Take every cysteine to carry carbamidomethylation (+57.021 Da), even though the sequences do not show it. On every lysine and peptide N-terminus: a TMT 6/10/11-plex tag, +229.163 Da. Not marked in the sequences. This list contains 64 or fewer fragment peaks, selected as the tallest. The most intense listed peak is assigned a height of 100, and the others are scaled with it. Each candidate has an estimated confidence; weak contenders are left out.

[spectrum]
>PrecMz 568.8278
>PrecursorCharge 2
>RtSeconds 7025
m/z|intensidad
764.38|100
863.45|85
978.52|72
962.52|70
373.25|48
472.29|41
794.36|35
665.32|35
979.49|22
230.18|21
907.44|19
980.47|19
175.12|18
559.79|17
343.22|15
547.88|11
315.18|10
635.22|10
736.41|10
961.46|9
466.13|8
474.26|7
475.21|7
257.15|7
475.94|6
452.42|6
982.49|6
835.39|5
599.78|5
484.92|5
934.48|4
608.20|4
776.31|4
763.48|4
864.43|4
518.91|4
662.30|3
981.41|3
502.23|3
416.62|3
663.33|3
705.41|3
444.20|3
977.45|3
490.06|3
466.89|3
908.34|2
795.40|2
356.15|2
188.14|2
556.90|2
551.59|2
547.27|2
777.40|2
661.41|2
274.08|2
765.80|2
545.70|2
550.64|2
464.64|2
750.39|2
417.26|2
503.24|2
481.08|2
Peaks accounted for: b4 764.38; b5 863.45; b6 962.52; y3 373.25; b2 472.29; y6 794.36; y5 665.32; y1 175.12; parent-H2O 2+ 559.79; b1 343.22; a1 315.18; b3 635.22; a4 736.41; y2-NH3 257.15; a6 934.48; y6-H2O 776.31; b5 isotope 864.43; y4 502.23; a2 444.20; y6 isotope 795.40; y3-NH3 356.15; y2 274.08
Candidate sequences:
- IEYEVVR (near certain, 99%)
Theoretical neutral mass: 1135.6440 Da
Share of listed intensity explained: 64%
Bonds covered: 6 of 6
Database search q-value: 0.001
Measured neutral mass: 1135.641 Da
Specificity: one end was not made by the enzyme
Order taken from the database: none

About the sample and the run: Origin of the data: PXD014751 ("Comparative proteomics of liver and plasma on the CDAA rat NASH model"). The material is from Rattus norvegicus. Conditions of this sample: strain: Han Wistar (RjHan:WI); time: 12 weeks on diet; diet: CDAA and CSAA animals mixed in one TMT plex. Peptides were generated by digestion with trypsin. Measured on Orbitrap Fusion Lumos (CID). Low-resolution MS/MS; allow 0.5 m/z on fragment masses.